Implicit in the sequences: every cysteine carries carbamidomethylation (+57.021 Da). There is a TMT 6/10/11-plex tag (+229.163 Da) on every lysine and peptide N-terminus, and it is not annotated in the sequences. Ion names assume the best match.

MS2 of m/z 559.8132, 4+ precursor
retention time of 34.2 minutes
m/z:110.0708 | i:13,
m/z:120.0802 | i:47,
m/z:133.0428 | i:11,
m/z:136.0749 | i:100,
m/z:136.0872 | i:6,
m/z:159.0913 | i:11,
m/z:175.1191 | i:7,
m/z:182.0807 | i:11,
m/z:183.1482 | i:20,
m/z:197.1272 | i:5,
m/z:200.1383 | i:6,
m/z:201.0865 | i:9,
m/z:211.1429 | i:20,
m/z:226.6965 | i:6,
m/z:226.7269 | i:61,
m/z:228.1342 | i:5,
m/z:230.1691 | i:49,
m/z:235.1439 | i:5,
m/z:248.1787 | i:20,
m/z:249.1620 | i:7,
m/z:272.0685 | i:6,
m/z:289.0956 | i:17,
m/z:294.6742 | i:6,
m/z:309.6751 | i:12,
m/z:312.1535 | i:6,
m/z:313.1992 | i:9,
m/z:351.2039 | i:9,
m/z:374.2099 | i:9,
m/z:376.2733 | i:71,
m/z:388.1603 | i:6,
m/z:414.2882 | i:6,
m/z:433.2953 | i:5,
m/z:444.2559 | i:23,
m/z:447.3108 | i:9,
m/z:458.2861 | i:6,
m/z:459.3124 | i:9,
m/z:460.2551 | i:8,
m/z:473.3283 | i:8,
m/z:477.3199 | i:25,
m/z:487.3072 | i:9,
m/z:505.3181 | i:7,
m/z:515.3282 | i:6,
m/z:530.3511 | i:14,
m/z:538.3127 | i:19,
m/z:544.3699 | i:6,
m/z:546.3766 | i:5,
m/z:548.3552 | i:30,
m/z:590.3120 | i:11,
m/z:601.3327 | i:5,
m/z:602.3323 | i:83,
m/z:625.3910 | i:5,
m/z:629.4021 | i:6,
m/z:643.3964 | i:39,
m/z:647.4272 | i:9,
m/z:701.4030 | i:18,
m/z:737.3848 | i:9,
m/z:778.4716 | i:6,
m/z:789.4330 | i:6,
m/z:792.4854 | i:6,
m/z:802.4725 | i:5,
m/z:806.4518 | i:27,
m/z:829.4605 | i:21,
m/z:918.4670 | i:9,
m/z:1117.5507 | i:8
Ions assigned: [(376.2733, "y1 +K"), (477.3199, "y2 +T"), (548.3552, "y3 +A"), (647.4272, "y4 +V"), (487.3072, "b3 +SGI"), (602.3323, "b4 +D"), (701.4030, "b5 +V"), (829.4605, "b6 +Q"), (1117.5507, "b8 +CQ"), (530.3511, "y3-18"), (792.4854, "y5-18"), (459.3124, "a3"), (183.1482, "int PL-28"), (197.1272, "int VP"), (200.1383, "int VQ-28"), (211.1429, "int PL"), (228.1342, "int VQ"), (289.0956, "int QC"), (374.2099, "int PLY"), (388.1603, "int VQC"), (133.0428, "immonium C(cam)"), (136.0749, "immonium Y"), (230.1691, "cleaved tag")]
Match: SGIDVQCQVPLYVATK
Confidence: 0.99
Lower-ranked matches: nothing close
Modifications: only the fixed ones | Chemical formula: C94[13C]8H168N22[15N]2O29S | Calculated monoisotopic mass: 2235.2339 Da | Intensity explained: 53% | Backbone bonds with an ion: 9 of 15 | Measured neutral mass: 2235.224 Da | Order taken from the database: S1-I3, C7-Q8, V9-Y12

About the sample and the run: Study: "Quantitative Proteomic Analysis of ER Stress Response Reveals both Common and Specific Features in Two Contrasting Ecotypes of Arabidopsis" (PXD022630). The origin of the sample is Arabidopsis thaliana. Conditions of this sample: material: whole seedlings. Digestion was done with trypsin. The measurements used Q Exactive as the mass spectrometer and HCD for fragmentation.